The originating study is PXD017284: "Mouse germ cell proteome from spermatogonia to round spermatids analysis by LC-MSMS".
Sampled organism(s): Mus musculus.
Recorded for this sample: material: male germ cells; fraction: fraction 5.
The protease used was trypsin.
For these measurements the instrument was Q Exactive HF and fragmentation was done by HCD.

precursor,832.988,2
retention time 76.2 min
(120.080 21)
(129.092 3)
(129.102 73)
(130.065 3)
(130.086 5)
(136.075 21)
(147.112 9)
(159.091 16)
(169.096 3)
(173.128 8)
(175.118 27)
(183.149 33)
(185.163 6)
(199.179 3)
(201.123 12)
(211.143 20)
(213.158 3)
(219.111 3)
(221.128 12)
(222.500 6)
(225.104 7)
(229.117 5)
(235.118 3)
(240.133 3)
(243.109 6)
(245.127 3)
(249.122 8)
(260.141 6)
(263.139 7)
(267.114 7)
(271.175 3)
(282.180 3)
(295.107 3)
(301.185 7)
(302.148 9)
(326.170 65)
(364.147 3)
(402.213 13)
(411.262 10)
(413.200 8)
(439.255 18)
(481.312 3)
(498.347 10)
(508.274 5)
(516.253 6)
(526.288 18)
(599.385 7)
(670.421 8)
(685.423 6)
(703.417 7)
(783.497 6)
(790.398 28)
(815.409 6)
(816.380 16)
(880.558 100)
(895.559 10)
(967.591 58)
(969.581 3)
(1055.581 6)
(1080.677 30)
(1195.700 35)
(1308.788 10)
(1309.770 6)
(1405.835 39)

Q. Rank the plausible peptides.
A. KMPLDLSPLATPIIR (confidence 0.99)

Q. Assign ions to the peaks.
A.
175.118: y1
260.141: b2
271.175: y2-NH3
282.180: PLA internal
326.170: PLD internal
411.262: LSPL internal
413.200: DLSP internal
439.255: PLDL internal
481.312: y4-NH3
526.288: PLDLS internal
599.385: y5
670.421: y6
703.417: y13(2+)
783.497: y7
880.558: y8
967.591: y9
1080.677: y10
1195.700: y11
1308.788: y12
1405.835: y13
Apparently also in the isolation window: TFDTFC[Carbamidomethyl]PLGPALVTK/2 at m/z 833.93, with y1 147.112, b2 249.122, b3 364.147, y7 685.423, y9 895.559, y10 1055.581